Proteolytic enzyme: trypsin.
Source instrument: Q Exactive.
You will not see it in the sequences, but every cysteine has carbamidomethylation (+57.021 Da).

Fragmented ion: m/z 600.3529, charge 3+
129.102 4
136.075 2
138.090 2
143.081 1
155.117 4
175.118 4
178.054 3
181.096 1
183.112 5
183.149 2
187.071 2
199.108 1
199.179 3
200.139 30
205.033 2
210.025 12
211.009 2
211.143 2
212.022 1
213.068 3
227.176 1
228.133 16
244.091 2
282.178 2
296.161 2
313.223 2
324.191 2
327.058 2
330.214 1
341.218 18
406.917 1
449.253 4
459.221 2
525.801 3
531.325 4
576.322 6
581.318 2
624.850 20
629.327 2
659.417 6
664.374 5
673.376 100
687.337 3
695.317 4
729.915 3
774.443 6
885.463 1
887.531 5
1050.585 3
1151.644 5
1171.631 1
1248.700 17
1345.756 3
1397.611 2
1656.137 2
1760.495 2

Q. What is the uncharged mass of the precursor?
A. That works out to 1798.037 Da: (m/z − 1.00728) × 3.

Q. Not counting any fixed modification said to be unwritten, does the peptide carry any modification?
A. None.

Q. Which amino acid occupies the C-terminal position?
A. The residue is arginine (R).

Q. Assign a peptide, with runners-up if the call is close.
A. NLLLPPTYLDKGSIVR - 99%

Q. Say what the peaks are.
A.
- imm Y, 136.075
- y1+, 175.118
- internal PT-H2O, 181.096
- internal LP-CO, 183.149
- internal PT, 199.108
- internal LL-CO, 199.179
- a2+, 200.139
- internal LP, 211.143
- internal LL, 227.176
- b2+, 228.133
- internal PPT, 296.161
- a3+, 313.223
- b3-NH3+, 324.191
- y6++, 330.214
- b3+, 341.218
- internal PPTY, 459.221
- y9++, 525.801
- y5+, 531.325
- y10++, 576.322
- y11++, 624.850
- y6+, 659.417
- y12-H2O++, 664.374
- y12++, 673.376
- internal PPTYLD, 687.337
- y13++, 729.915
- y7+, 774.443
- y8+, 887.531
- y9+, 1050.585
- y10+, 1151.644
- y11+, 1248.700
- y12+, 1345.756